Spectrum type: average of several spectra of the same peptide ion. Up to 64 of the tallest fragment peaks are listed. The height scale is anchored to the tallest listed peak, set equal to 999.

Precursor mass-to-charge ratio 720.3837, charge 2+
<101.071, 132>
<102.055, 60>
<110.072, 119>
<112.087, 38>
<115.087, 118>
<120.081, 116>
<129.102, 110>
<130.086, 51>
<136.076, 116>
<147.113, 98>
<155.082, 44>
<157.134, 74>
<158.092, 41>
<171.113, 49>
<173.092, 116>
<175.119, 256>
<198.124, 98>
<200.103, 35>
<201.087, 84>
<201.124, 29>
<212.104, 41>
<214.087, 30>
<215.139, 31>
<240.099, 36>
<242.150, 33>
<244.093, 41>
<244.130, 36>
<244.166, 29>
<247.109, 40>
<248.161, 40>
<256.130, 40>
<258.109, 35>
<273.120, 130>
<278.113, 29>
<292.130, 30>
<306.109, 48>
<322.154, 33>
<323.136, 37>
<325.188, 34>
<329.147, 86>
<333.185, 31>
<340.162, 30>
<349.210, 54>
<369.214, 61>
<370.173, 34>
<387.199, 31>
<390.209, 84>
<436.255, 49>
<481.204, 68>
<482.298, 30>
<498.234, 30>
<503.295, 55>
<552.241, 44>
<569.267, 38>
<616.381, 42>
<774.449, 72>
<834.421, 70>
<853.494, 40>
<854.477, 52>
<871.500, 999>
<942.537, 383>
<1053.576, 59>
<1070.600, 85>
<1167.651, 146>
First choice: TGNPQAPGTLIGASR - very strong
Mods: none | Theoretical neutral mass: 1438.7528 Da | From protein: Bifunctional aspartokinase/homoserine dehydrogenase 1 (thrA, P00561) | Stretches of unproven order: T1-N3, G8-T9, A13-S14
Peak identities:
175.12  y1+
333.19  y3+
390.21  y4+
503.30  y5+
616.38  y6+
774.45  y8+
871.50  y9+
436.26  y9++
942.54  y10+
1070.60  y11+
1167.65  y12+
273.12  b3+
370.17  b4+
498.23  b5+
569.27  b6+
158.09  y1-NH3+
853.49  y9-H2O+
854.48  y9-NH3+
1053.58  y11-NH3+
481.20  b5-NH3+
552.24  b6-NH3+
155.08  int(PG)
171.11  int(IG)
200.10  int(QA)
212.10  int(NP)
215.14  int(TL)
242.15  int(IGA)
256.13  int(PGT)
340.16  int(NPQ)
369.21  int(PGTL)
482.30  int(PGTLI)
101.07  Imm-Q
112.09  Imm-R-NH3

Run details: Species of origin: Escherichia coli. Fragmented by HCD.